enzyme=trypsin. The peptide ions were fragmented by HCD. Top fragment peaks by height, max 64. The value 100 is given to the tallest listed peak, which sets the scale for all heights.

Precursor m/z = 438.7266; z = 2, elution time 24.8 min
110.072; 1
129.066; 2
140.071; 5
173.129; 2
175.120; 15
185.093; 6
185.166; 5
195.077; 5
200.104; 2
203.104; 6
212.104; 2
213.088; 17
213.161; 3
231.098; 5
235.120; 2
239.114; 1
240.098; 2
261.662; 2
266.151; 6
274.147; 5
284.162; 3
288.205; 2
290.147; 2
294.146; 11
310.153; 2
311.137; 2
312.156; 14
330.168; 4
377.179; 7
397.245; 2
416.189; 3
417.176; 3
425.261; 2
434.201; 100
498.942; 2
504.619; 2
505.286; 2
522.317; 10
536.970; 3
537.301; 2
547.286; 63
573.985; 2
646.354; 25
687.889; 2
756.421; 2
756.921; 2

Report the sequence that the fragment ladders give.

The 2+ precursor ion, m/z 438.7266, has neutral mass 875.439 Da.

For the y series, read from the C-terminus and start from water plus a proton (19.018):
y1 175.120: +156.102 = R
y2 290.147: +115.027 = D
y3 377.179: +87.032 = S
y4 434.201: +57.022 = G
y5 547.286: +113.085 = L/I
y6 646.354: +99.068 = V
What is left from the last y ion to MH+: 230.09 = a gap, perhaps E + T, or M + V

Starting from a proton (1.007), the b series reads from the N-terminus:
b2 231.098: +230.091 = a gap, perhaps E + T, or M + V
b3 330.168: +99.070 = V

Result: [gap 230.091]VLGSDR, incomplete where a mass is shown. Leu and Ile weigh the same, so both are written L.

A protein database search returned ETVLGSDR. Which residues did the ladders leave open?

ET weighs 230.090, for the gap of 230.091.
Peptide mass: 875.435 Da (calculated).

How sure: 0.99
Ion assignments: 434.201 (y4), 547.286 (y5), 646.354 (y6), 213.088 (b2-H2O), 175.120 (y1), 312.156 (b3-H2O), 377.179 (y3), 203.104 (a2), 231.098 (b2), 185.166 (internal VL-CO), 274.147 (y5²⁺), 330.168 (b3), 417.176 (y4-NH3), 416.189 (y4-H2O), 213.161 (internal VL), 290.147 (y2)